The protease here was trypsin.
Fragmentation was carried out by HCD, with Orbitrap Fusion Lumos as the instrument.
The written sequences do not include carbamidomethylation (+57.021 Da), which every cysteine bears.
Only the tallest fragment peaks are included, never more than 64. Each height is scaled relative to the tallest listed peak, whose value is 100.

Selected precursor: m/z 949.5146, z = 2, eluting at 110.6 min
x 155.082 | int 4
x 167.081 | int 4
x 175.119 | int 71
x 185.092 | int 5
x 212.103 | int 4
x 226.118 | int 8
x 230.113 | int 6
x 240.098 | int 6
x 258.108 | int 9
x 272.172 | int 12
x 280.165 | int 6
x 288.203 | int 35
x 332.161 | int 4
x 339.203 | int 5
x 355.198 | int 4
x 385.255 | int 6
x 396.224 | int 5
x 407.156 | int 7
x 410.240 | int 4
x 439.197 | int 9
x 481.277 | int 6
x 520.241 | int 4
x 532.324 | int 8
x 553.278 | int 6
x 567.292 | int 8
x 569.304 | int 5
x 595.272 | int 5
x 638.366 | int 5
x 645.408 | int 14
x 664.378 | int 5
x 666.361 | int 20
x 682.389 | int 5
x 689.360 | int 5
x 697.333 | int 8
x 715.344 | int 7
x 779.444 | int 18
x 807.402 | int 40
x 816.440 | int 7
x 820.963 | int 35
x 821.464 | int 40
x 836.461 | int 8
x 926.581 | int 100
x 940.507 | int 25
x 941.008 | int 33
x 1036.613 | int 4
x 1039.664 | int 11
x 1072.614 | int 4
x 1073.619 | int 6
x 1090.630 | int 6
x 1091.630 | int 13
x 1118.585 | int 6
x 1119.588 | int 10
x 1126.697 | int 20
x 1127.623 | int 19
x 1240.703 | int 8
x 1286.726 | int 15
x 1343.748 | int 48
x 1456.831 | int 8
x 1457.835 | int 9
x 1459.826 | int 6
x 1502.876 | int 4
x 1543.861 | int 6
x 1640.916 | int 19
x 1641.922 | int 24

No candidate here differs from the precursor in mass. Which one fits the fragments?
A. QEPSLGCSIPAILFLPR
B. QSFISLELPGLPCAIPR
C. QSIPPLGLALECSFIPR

Answer: A

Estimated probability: 99%
Ions assigned: 926.581 is y8, 175.119 is y1, 1343.748 is y12, 821.464 is y15^2+ isotope, 820.963 is y15^2+, 941.008 is p-H2O^2+ isotope, 940.507 is p-H2O^2+, 1641.922 is y15 isotope, 1126.697 is y10, 1640.916 is y15, 1286.726 is y11, 645.408 is y5, 272.172 is y2, 1039.664 is y9, 258.108 is b2, 1457.835 is y13 isotope, 532.324 is y4, 1456.831 is y13, 240.098 is b2-H2O, 1543.861 is y14, 385.255 is y3, 230.113 is a2, 595.272 is b6-NH3, 185.092 is internal PS, 167.081 is internal PS-H2O, 355.198 is internal PSLG